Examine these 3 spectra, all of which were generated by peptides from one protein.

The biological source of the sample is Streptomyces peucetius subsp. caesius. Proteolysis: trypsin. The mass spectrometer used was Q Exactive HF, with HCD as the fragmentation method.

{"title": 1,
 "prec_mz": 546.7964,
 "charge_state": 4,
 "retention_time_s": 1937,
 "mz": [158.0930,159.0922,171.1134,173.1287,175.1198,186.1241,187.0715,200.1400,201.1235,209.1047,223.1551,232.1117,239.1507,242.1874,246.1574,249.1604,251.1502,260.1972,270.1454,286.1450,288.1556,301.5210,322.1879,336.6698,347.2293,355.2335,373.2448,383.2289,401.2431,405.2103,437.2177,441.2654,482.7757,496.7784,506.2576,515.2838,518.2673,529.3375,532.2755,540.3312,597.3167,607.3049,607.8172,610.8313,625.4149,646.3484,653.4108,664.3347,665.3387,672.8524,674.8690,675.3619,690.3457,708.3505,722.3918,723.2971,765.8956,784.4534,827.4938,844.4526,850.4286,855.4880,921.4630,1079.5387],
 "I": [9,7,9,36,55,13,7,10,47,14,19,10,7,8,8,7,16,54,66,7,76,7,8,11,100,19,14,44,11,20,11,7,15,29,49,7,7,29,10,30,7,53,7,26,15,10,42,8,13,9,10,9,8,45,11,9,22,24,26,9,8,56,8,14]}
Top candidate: VRNIGIMAHIDAGKTTTTER
ID confidence: very strong
Peak assignments: y1 = 175.1198 | y3 = 405.2103 | y4 = 506.2576 | y5 = 607.3049 | y6 = 708.3505 | y10 = 1079.5387 | y12^2 = 665.3387 | b5 = 540.3312 | b6 = 653.4108 | b7 = 784.4534 | b8 = 855.4880 | b9^2 = 496.7784 | b11^2 = 610.8313 | b12^2 = 646.3484 | b13^2 = 674.8690 | y1-17 = 158.0930 | y6-18 = 690.3457 | b2-17 = 239.1507 | a6 = 625.4149 | a8 = 827.4938 | AHI internal = 322.1879 | AHID internal = 437.2177

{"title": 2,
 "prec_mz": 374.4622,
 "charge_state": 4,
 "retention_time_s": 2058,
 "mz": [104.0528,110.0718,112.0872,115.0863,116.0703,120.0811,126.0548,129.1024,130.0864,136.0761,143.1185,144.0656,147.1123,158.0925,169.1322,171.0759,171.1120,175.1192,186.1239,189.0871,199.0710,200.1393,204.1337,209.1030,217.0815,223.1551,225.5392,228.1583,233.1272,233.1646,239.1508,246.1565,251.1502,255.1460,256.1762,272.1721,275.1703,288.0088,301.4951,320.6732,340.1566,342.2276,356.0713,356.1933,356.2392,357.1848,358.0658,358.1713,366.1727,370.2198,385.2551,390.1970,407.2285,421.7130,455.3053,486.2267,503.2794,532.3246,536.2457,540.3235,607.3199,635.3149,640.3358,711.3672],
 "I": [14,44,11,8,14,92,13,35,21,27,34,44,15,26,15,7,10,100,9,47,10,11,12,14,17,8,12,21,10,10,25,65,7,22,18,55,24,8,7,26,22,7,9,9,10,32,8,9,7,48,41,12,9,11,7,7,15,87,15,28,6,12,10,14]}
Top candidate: VRNIGIMAHIDAGK
ID confidence: very strong
Peak assignments: y1 = 147.1123 | y2 = 204.1337 | y3 = 275.1703 | y4 = 390.1970 | y5 = 503.2794 | y6 = 640.3358 | y6^2 = 320.6732 | y7^2 = 356.1933 | y8^2 = 421.7130 | b2 = 256.1762 | b3 = 370.2198 | b5 = 540.3235 | y1-18 = 129.1024 | y1-17 = 130.0864 | y2-18 = 186.1239 | b2-17 = 239.1508 | a3 = 342.2276 | M immonium = 104.0528 | H immonium = 110.0718 | R-17 immonium = 112.0872

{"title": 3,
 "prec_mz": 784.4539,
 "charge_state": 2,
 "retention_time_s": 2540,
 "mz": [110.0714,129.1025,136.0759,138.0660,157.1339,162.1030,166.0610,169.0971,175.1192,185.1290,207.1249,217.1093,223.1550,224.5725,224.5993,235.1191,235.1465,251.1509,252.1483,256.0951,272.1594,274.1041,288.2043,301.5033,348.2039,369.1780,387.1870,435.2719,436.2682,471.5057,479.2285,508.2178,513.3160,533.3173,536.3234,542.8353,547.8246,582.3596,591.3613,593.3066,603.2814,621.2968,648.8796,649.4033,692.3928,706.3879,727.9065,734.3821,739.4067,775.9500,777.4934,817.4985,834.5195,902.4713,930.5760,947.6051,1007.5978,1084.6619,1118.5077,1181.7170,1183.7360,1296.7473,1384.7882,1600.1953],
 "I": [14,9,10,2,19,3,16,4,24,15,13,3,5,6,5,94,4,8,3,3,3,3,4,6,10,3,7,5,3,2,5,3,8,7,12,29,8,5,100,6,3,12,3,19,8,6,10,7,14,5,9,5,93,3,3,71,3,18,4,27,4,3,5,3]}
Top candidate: IASDPHLGKLTFIR
ID confidence: very strong
Peak assignments: y1 = 175.1192 | y2 = 288.2043 | y3 = 435.2719 | y4 = 536.3234 | y5 = 649.4033 | y6 = 777.4934 | y7 = 834.5195 | y8 = 947.6051 | y9 = 1084.6619 | y9^2 = 542.8353 | y10 = 1181.7170 | y10^2 = 591.3613 | y11 = 1296.7473 | y11^2 = 648.8796 | y12^2 = 692.3928 | y13^2 = 727.9065 | b2 = 185.1290 | b3 = 272.1594 | b4 = 387.1870 | b6 = 621.2968 | b7 = 734.3821 | y7-17 = 817.4985 | y8-17 = 930.5760 | y10-18^2 = 582.3596 | b4-18 = 369.1780 | b6-18 = 603.2814 | b9-17 = 902.4713 | a2 = 157.1339 | a6 = 593.3066 | a7 = 706.3879 | PH-28 internal = 207.1249 | HL-28 internal = 223.1550 | PH internal = 235.1191 | HL internal = 251.1509 | ASD-18 internal = 256.0951 | ASD internal = 274.1041 | PHL internal = 348.2039 | HLGK internal = 436.2682 | PHLGK internal = 533.3173 | H immonium = 110.0714

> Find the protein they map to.
Elongation factor G (fusA, A0ABY6IAE1).

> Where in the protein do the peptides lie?
VRNIGIMAHIDAGK (11-24), VRNIGIMAHIDAGKTTTTER (11-30), IASDPHLGKLTFIR (329-342).

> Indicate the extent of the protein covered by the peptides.
They cover 5% of the protein, 34 of its 708 residues.